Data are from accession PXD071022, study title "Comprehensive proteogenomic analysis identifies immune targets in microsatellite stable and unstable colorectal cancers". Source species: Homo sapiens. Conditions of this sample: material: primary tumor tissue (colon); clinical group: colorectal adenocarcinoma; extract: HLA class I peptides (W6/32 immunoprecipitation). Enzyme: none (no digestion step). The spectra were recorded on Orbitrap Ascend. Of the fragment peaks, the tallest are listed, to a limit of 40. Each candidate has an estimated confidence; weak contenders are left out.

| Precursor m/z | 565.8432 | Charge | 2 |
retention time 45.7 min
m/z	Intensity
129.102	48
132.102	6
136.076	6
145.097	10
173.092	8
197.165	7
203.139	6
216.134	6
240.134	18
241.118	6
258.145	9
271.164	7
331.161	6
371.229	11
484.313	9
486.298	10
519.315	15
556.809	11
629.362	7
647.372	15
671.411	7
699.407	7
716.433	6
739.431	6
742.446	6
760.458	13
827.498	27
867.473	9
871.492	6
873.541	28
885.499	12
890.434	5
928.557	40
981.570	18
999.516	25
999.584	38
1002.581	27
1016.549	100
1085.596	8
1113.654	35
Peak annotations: 999.584 [b9]; 873.541 [y8]; 827.498 [b7]; 1002.581 [y9]; 240.134 [b2-H2O]; 981.570 [b9-H2O]; 519.315 [y5]; 647.372 [y6]; 760.458 [y7]; 371.229 [b3]; 145.097 [internal TA-CO]; 484.313 [b4]; 258.145 [b2]; 173.092 [internal TA]; 629.362 [y6-H2O]; 671.411 [a6]; 699.407 [b6]; 132.102 [y1]; 742.446 [y7-H2O]; 216.134 [internal SK]; 241.118 [b2-NH3]; 203.139 [y2]
Match: KELLQSKTAL
Assignment confidence: 0.99
Alternatives: nothing close
Modifications: none
Elemental formula: C50H91N13O16
Calculated mass: 1129.6707 Da
Error: +1.0 ppm
Cleavages seen: 9 of 9
Species: Homo sapiens